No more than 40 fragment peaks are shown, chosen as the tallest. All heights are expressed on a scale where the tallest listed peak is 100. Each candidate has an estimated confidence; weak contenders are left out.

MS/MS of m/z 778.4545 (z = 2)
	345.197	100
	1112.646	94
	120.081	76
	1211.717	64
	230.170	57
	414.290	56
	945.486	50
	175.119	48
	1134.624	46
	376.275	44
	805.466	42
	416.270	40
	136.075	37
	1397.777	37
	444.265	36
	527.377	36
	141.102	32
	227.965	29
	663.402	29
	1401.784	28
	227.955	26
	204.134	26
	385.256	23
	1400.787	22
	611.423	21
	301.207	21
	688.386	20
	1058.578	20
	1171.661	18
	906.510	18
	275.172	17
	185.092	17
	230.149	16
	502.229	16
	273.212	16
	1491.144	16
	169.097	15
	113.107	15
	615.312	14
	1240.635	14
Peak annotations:
ion	m/z
y1 +R	175.12
y3 +PL	385.26
y5 +IL	611.42
y9	1112.65
y10 +V	1211.72
b1 +(+229.16)-D	345.20
b2 +V	444.27
b4 +PF	688.39
b6 +QE	945.49
b7 +I	1058.58
b8 +L	1171.66
a2	416.27
internal PFQE	502.23
internal PFQEI	615.31
Imm-F	120.08
tag ion	230.17
What it could be:
#1 (+229.16)-DVPFQEILPLR (almost certain, 99%)
Modified residues: a TMT 6/10/11-plex tag on the N-terminus | Calculated monoisotopic mass: 1554.8973 Da | Error: -1.8 ppm | Share of listed intensity explained: 52% | Bond coverage: 7 of 10 | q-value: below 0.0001 | Taxon: Drosophila melanogaster | Observed mass: 1554.894 Da

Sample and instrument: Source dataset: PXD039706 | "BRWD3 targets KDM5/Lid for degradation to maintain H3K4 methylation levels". Sample source (organism): Drosophila melanogaster. Conditions of this sample: material: embryos; time: 18-24 h after egg laying; extract: anti-HA immunoprecipitation; mixed conditions: BRWD3-HA IP and Oregon-R control IP, 3 replicates each. Protease: trypsin. The fragmentation method was HCD, and the measurements were made on Orbitrap Fusion.